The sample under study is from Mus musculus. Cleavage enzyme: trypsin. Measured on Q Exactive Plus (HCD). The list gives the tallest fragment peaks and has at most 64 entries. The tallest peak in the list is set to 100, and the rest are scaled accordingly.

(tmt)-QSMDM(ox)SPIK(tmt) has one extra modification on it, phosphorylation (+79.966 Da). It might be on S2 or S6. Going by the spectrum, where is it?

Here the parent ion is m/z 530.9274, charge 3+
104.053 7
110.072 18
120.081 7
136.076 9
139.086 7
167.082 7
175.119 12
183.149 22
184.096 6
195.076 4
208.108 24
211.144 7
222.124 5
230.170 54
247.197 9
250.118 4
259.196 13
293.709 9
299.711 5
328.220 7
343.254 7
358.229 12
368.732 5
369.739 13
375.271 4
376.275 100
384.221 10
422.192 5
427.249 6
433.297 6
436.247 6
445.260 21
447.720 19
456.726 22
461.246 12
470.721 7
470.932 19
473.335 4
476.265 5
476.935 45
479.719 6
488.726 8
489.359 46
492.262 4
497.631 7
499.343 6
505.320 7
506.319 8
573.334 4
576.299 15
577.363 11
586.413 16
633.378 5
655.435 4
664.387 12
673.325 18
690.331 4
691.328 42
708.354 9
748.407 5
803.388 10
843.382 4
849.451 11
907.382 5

Placement on S6 fits b2 at 445.260, b3 at 576.299 and b4 at 691.328; placement on S2 does not. The modification sits at S6, so the peptide is (tmt)-QSMDM(ox)S(ph)PIK(tmt).

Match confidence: 99%
Explained peaks:
104.053 → imm. M
230.170 → cleaved tag
293.709 → y3(2+)
328.220 → y4-H3PO4(2+)
358.229 → b1
376.275 → y1
427.249 → b2-H2O
445.260 → b2
489.359 → y2
576.299 → b3
586.413 → y3
655.435 → y4-H3PO4
691.328 → b4
907.382 → b6-H3PO4